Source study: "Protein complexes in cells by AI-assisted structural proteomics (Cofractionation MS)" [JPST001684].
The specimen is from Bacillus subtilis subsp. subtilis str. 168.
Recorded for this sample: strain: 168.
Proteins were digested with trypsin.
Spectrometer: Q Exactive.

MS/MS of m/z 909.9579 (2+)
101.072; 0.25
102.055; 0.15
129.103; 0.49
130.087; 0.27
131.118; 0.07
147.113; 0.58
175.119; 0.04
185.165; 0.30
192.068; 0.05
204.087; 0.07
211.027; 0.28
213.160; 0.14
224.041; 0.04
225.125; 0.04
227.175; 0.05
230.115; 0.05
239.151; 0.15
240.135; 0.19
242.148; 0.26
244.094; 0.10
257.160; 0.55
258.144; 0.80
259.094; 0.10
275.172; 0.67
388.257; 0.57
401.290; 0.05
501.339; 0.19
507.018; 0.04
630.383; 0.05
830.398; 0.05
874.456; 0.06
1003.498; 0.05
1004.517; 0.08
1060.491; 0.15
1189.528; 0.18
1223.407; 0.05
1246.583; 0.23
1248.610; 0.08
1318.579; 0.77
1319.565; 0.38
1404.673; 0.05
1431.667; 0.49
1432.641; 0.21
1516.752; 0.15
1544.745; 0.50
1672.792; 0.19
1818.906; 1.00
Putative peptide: GATTVERDTEEEILQK
Estimated confidence: 0.99
Monoisotopic mass: 1817.9007 Da; Bonds covered: 8 of 15; Protein's organism: Bacillus subtilis; Observed mass: 1817.901 Da; Order not shown by the fragments: G1-T3, T4-D8, T9-E10
Explained peaks:
m/z 101.072: a(2)
m/z 102.055: immonium E
m/z 129.103: y(1)-H2O
m/z 130.087: y(1)-NH3
m/z 147.113: y(1)
m/z 227.175: IL internal
m/z 230.115: b(3)
m/z 242.148: LQ internal
m/z 257.160: y(2)-H2O
m/z 258.144: y(2)-NH3
m/z 259.094: EE internal
m/z 275.172: y(2)
m/z 388.257: y(3)
m/z 501.339: y(4)
m/z 630.383: y(5)
m/z 830.398: b(8)
m/z 1060.491: b(10)
m/z 1189.528: b(11)
m/z 1318.579: b(12)
m/z 1431.667: b(13)
m/z 1516.752: a(14)
m/z 1544.745: b(14)
m/z 1672.792: b(15)
m/z 1818.906: p